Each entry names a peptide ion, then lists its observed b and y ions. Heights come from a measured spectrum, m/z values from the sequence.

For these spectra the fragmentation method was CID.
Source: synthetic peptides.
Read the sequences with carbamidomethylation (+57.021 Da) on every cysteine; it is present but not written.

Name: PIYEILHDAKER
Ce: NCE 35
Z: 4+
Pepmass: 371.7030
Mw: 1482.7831
m_z: [175.119, 211.144, 216.632, 290.159, 304.162, 327.854, 378.193, 425.223, 432.257, 433.742, 434.735, 462.917, 491.256, 503.294, 555.799, 616.334, 618.321, 637.330]
abundance: [2, 4, 2, 2, 11, 3, 8, 15, 2, 2, 15, 5, 100, 7, 3, 4, 2, 2]
label: ["y1", "b2", "y3++", "y7+++", "y2", "y8+++", "y6++", "y10+++", "y3", "b7++", "y7++", "y11+++", "b8++", "y4", "y9++", "b5", "y5", "y10++"]

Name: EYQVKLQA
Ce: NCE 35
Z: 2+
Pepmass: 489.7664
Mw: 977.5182
m_z: [218.114, 293.113, 331.198, 343.713, 381.213, 421.172, 425.245, 445.243, 459.293, 520.240, 558.361, 648.335, 686.420, 761.419, 889.478]
abundance: [11, 8, 17, 16, 2, 8, 5, 53, 100, 6, 30, 2, 21, 7, 2]
label: ["y2", "b2", "y3", "y6++", "b6++", "b3", "y7++", "b7++", "y4", "b4", "y5", "b5", "y6", "b6", "b7"]

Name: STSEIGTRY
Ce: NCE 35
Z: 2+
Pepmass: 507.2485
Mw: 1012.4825
m_z: [182.081, 189.087, 276.119, 338.182, 369.693, 405.162, 413.209, 416.712, 439.230, 463.733, 496.251, 518.246, 575.267, 609.336, 676.315, 738.378, 825.410, 832.416]
abundance: [30, 12, 1, 9, 2, 23, 14, 43, 13, 2, 100, 17, 5, 37, 4, 10, 37, 63]
label: ["y1", "b2", "b3", "y2", "y6++", "b4", "y7++", "b8++", "y3", "y8++", "y4", "b5", "b6", "y5", "b7", "y6", "y7", "b8"]

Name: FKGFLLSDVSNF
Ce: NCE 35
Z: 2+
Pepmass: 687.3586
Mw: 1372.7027
m_z: [276.171, 280.129, 333.192, 367.161, 397.234, 466.230, 480.261, 504.282, 547.798, 581.257, 593.345, 604.819, 613.824, 668.289, 706.429, 781.373, 793.461, 894.457, 908.488, 1007.556, 1041.525, 1094.588, 1098.547, 1208.631, 1226.642]
abundance: [8, 13, 1, 19, 1, 7, 11, 7, 4, 18, 42, 34, 8, 66, 100, 38, 29, 20, 24, 68, 3, 42, 17, 9, 2]
label: ["b2", "y2", "b3", "y3", "b7++", "y4", "b4", "b9++", "b10++", "y5", "b5", "b11++", "y11++", "y6", "b6", "y7", "b7", "y8", "b8", "b9", "y9", "b10", "y10", "b11", "y11"]

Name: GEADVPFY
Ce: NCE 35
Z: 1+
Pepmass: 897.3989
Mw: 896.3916
m_z: [329.150, 373.135, 426.202, 472.204, 525.271, 569.257, 711.335, 716.325]
abundance: [5, 1, 100, 16, 3, 1, 2, 15]
label: ["y2", "b4", "y3", "b5", "y4", "b6", "y6", "b7"]

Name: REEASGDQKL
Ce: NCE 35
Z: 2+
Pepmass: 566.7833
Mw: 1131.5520
m_z: [260.197, 286.151, 373.159, 388.255, 415.194, 437.188, 486.231, 488.733, 501.236, 503.282, 573.263, 630.284, 647.336, 718.373, 745.311, 873.370, 1001.465]
abundance: [7, 4, 5, 27, 5, 2, 15, 10, 2, 2, 6, 5, 6, 3, 100, 55, 6]
label: ["y2", "b2", "b7++", "y3", "b3", "b8++", "b4", "y9++", "b9++", "y4", "b5", "b6", "y6", "y7", "b7", "b8", "b9"]

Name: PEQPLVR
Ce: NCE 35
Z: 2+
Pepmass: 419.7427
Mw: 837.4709
m_z: [175.119, 227.103, 274.187, 306.695, 355.161, 371.216, 387.271, 484.324, 565.298, 612.383, 664.366, 741.425]
abundance: [9, 41, 3, 1, 51, 1, 3, 100, 2, 100, 5, 18]
label: ["y1", "b2", "y2", "y5++", "b3", "y6++", "y3", "y4", "b5", "y5", "b6", "y6"]